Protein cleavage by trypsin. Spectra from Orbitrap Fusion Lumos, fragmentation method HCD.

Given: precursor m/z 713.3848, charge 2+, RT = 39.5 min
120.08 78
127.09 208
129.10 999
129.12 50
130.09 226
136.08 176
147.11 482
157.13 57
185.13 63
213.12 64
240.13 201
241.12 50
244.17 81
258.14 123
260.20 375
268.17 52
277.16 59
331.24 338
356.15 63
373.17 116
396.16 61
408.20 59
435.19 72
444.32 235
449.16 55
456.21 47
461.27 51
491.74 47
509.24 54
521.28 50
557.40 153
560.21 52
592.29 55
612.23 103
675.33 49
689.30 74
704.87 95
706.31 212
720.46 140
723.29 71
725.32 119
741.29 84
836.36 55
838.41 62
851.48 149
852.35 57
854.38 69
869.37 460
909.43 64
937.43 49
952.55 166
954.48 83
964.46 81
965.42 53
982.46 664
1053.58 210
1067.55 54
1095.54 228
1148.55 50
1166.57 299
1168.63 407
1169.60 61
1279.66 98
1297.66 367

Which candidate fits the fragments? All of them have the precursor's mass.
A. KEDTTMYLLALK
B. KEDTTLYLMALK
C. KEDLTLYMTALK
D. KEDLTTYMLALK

A, which is KEDTTMYLLALK.

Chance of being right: 0.99
Peak annotations:
129.10: y1-H2O+
130.09: y1-NH3+
136.08: imm Y
147.11: y1+
157.13: LA-CO internal
185.13: LA internal
240.13: b2-H2O+
241.12: b2-NH3+
258.14: b2+
260.20: y2+
331.24: y3+
356.15: b3-NH3+
373.17: b3+
396.16: TMY internal
435.19: b7++
444.32: y4+
456.21: b4-H2O+
491.74: b8++
509.24: TMYL internal
521.28: MYLL internal
557.40: y5+
704.87: p-NH3++
706.31: b6+
720.46: y6+
852.35: b7-NH3+
869.37: b7+
952.55: y8+
964.46: b8-H2O+
965.42: b8-NH3+
982.46: b8+
1067.55: a9+
1095.54: b9+
1148.55: b10-H2O+
1166.57: b10+
1168.63: y10+
1279.66: b11+
1297.66: y11+